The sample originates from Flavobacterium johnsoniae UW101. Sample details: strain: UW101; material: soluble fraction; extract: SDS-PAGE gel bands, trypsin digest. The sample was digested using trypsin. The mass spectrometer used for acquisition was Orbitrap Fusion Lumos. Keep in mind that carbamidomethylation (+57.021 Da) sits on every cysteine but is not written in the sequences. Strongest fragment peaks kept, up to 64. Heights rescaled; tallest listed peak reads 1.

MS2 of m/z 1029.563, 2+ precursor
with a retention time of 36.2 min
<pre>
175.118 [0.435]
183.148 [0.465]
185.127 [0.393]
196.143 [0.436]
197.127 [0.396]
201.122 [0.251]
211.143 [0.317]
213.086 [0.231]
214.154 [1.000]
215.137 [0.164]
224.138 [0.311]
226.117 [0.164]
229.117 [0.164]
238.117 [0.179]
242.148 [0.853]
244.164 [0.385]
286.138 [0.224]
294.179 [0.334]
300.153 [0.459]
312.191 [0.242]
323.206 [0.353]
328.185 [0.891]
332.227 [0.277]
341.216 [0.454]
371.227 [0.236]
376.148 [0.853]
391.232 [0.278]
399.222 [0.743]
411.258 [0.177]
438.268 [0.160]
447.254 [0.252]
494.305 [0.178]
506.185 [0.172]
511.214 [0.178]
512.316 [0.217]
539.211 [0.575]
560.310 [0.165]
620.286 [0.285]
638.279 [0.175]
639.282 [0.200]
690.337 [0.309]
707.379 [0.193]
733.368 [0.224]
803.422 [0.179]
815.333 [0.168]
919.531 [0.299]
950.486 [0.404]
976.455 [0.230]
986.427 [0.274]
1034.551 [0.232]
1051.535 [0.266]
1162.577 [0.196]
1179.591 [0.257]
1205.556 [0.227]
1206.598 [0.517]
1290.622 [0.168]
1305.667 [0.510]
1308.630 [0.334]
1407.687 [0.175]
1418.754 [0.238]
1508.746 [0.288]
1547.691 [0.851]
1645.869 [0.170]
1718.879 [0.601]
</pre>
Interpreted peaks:
ion	m/z
y(1) +R	175.118
y(5)	560.310
y(8) +LFV	919.531
y(9) +D	1034.551
y(11) +GD	1206.598
y(12) +V	1305.667
y(13) +L	1418.754
y(15) +VQ	1645.869
b(5)	512.316
b(5)-H2O	494.305
Proposed peptides:
1. IGNKVQLVGDDLFVTNVAR: 0.90
Theoretical neutral mass: 2057.1269 Da
Explained intensity: 14%
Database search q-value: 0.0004
Protein match: Enolase (eno, A5FN12)
Measured neutral mass: 2057.111 Da
Order taken from the database: I1-K4, G9-D10, L12-V14, T15-A18